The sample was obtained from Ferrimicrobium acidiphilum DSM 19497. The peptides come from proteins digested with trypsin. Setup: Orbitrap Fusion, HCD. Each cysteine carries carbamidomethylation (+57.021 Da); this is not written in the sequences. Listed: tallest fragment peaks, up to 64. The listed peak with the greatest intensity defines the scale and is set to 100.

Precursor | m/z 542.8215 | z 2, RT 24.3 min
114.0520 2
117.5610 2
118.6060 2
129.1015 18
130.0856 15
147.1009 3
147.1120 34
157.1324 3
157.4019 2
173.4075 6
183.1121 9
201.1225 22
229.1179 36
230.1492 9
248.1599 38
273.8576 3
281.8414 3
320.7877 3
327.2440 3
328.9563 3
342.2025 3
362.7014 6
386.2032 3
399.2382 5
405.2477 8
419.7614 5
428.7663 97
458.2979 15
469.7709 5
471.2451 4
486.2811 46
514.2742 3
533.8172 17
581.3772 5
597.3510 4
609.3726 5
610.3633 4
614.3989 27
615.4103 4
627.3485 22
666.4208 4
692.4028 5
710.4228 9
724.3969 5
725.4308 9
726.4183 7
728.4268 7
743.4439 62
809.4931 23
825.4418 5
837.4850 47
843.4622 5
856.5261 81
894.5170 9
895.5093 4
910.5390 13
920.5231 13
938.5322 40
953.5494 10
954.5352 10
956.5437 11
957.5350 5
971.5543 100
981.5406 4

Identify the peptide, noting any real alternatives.
1. LDIERPITK [0.99]

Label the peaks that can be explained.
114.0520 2 n/a
117.5610 2 n/a
118.6060 2 n/a
129.1015 18 y1-H2O
130.0856 15 y1-NH3
147.1009 3 n/a
147.1120 34 y1
157.1324 3 n/a
157.4019 2 n/a
173.4075 6 n/a
183.1121 9 n/a
201.1225 22 a2
229.1179 36 b2
230.1492 9 y2-H2O
248.1599 38 y2
273.8576 3 n/a
281.8414 3 n/a
320.7877 3 n/a
327.2440 3 n/a
328.9563 3 n/a
342.2025 3 b3
362.7014 6 b6^2
386.2032 3 n/a
399.2382 5 internal IER
405.2477 8 n/a
419.7614 5 y7-H2O^2
428.7663 97 y7^2
458.2979 15 y4
469.7709 5 b8^2
471.2451 4 b4
486.2811 46 y8^2
514.2742 3 n/a
533.8172 17 parent-H2O^2
581.3772 5 n/a
597.3510 4 n/a
609.3726 5 n/a
610.3633 4 n/a
614.3989 27 y5
615.4103 4 n/a
627.3485 22 b5
666.4208 4 n/a
692.4028 5 n/a
710.4228 9 n/a
724.3969 5 b6
725.4308 9 y6-H2O
726.4183 7 y6-NH3
728.4268 7 n/a
743.4439 62 y6
809.4931 23 a7
825.4418 5 n/a
837.4850 47 b7
843.4622 5 n/a
856.5261 81 y7
894.5170 9 n/a
895.5093 4 n/a
910.5390 13 a8
920.5231 13 b8-H2O
938.5322 40 b8
953.5494 10 y8-H2O
954.5352 10 y8-NH3
956.5437 11 n/a
957.5350 5 n/a
971.5543 100 y8
981.5406 4 n/a

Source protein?
Phage tail sheath protein (FEAC_28460, A0A0D8FR14), residues 369 to 377.

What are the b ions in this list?
b2, b3, b4, b5, b6, b7 and b8.